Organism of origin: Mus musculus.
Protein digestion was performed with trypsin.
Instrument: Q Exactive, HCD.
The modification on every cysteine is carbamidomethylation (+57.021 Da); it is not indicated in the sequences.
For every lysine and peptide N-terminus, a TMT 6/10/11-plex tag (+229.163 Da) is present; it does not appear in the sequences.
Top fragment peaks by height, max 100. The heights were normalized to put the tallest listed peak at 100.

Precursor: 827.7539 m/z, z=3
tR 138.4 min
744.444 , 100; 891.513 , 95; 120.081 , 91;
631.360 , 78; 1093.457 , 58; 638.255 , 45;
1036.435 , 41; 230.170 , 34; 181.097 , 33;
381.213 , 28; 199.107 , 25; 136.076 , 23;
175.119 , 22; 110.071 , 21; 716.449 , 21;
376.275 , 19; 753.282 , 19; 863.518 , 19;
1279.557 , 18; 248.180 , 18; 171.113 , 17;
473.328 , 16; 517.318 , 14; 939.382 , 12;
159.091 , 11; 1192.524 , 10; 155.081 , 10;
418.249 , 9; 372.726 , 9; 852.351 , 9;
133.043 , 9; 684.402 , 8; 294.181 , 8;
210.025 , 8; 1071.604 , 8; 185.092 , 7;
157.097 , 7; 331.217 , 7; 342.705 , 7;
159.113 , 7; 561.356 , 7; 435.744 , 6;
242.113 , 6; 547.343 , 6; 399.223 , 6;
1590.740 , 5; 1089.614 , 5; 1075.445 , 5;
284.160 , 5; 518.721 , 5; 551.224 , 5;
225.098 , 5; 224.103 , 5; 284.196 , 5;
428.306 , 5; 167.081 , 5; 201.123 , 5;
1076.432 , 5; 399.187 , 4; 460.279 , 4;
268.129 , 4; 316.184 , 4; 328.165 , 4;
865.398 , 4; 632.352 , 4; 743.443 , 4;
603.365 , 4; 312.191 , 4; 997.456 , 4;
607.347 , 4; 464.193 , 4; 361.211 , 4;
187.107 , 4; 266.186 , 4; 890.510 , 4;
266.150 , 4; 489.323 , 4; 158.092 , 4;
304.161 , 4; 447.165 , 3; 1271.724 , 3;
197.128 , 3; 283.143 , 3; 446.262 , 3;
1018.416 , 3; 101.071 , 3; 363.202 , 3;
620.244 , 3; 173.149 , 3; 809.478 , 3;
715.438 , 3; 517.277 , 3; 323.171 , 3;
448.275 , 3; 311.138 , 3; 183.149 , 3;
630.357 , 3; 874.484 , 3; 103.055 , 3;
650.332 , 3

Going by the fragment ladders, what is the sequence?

The precursor ion (m/z 827.7539, charge 3+) has a neutral mass of 2480.240 Da.

y series, read from the C-terminus, starting from water plus a proton (19.018):
y1 175.119: +156.101 = R
y2 304.161: +129.042 = E
y3 464.193: +160.032 = C(+57.02)
y4 551.224: +87.031 = S
y5 638.255: +87.031 = S
y6 753.282: +115.027 = D
y7 852.351: +99.069 = V
y8 939.382: +87.031 = S
y9 1036.435: +97.053 = P
y10 1093.457: +57.022 = G
y11 1192.524: +99.067 = V
y12 1279.557: +87.033 = S
y? 1590.740: +311.183 = an unresolved gap
From the last y ion to the whole peptide (MH+): 890.51 = an unresolved gap

Reading the b ions from the N-terminus, with a proton (1.007) as the start:
b1 331.217: +330.210 = T with the terminal +229.16
b2 418.249: +87.032 = S
b3 517.318: +99.069 = V
b4 631.360: +114.042 = N
b5 744.444: +113.084 = L/I
b6 891.513: +147.069 = F
b8 1089.614: +198.101 = a gap, perhaps P + T

The complement of y 1279.557 lies 113.08 from b 1089.614: L/I

The steps fix TSVNLF{198.101}LSVGPSVDSSCER, where a mass stands for residues that they leave open. L stands for leucine or isoleucine, which have the same mass.

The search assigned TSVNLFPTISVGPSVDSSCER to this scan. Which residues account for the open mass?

Gap 198.101 -> PT (198.100)
The whole peptide comes to 2480.242 Da, against 2480.240 measured.

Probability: 99%
Fragment matches: 175.119 = y1; 304.161 = y2; 464.193 = y3; 551.224 = y4; 638.255 = y5; 753.282 = y6; 852.351 = y7; 939.382 = y8; 1036.435 = y9; 518.721 = y9++; 1093.457 = y10; 1192.524 = y11; 1279.557 = y12; 1590.740 = y15; 331.217 = b1; 418.249 = b2; 517.318 = b3; 631.360 = b4; 744.444 = b5; 891.513 = b6; 1089.614 = b8; 158.092 = y1-NH3; 447.165 = y3-NH3; 620.244 = y5-H2O; 1018.416 = y9-H2O; 1075.445 = y10-H2O; 1076.432 = y10-NH3; 874.484 = b6-NH3; 1071.604 = b8-H2O; 1271.724 = b10-H2O; 489.323 = a3; 603.365 = a4; 716.449 = a5; 863.518 = a6; 155.081 = internal GP; 157.097 = internal VG; 159.113 = internal SV-CO; 167.081 = internal PS-H2O; 171.113 = internal PT-CO; 181.097 = internal PT-H2O; 185.092 = internal PS; 187.107 = internal SV; 199.107 = internal PT; 201.123 = internal IS; 224.103 = internal GPS-H2O; 242.113 = internal GPS; 266.150 = internal PSV-H2O; 284.160 = internal PSV; 294.181 = internal PTI-H2O; 312.191 = internal PTI; 399.187 = internal PSVD; 399.223 = internal PTIS; 120.081 = F immonium; 133.043 = C(cam) immonium; 230.170 = cleaved tag